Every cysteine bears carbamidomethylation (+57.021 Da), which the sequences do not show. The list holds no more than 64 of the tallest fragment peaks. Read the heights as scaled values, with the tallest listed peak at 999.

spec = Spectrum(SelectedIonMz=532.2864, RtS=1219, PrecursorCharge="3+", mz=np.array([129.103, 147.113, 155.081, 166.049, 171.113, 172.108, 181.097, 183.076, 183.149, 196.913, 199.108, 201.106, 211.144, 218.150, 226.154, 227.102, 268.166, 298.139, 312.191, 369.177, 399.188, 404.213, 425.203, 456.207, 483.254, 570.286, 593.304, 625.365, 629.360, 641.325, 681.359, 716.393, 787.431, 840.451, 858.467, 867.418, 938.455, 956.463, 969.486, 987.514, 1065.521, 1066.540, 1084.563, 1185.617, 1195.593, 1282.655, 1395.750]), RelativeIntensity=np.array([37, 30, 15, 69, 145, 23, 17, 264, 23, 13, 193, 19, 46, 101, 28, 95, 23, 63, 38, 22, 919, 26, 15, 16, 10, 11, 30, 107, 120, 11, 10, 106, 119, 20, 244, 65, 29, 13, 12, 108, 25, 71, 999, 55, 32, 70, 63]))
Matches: {"AQLPTPEAASPKGEAK": 0.99}
Mods: none
Chemical formula: C69H115N19O24
Monoisotopic mass: 1593.8362 Da
Precursor mass error: +0.7 ppm
Bond coverage: 12 of 15
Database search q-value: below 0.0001
Protein: S-adenosyl-L-methionine-dependent methyltransferase (SMACR_06301, A0A8S8Z9E5)
Residues: 7-22
Protein's organism: Sordaria macrospora
Fragment ions: y1-H2O 129.103 | y1 147.113 | PT-CO internal 171.113 | a2 172.108 | PT-H2O internal 181.097 | b2-NH3 183.076 | LP-CO internal 183.149 | PT internal 199.108 | LP internal 211.144 | y2 218.150 | PK internal 226.154 | PE internal 227.102 | PEA internal 298.139 | LPT internal 312.191 | PEAA internal 369.177 | TPEA internal 399.188 | y4 404.213 | PTPE internal 425.203 | PEAAS internal 456.207 | PKGEA internal 483.254 | y12 2+ 593.304 | y6 629.360 | y7 716.393 | y8 787.431 | y9-H2O 840.451 | y9 858.467 | y10 987.514 | y11 1084.563 | y12 1185.617 | y13 1282.655 | y14 1395.750

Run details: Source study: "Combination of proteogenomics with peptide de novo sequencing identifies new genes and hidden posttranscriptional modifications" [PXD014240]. Organism of origin: Sordaria macrospora. Experimental condition: strain: R19027 (wild type); genotype: wild type; genome: PRJNA391581; material: mycelium; time: 7 days; medium: BMM liquid medium; method: trypsin digestion, pH 8. Peptides were produced with trypsin as the protease.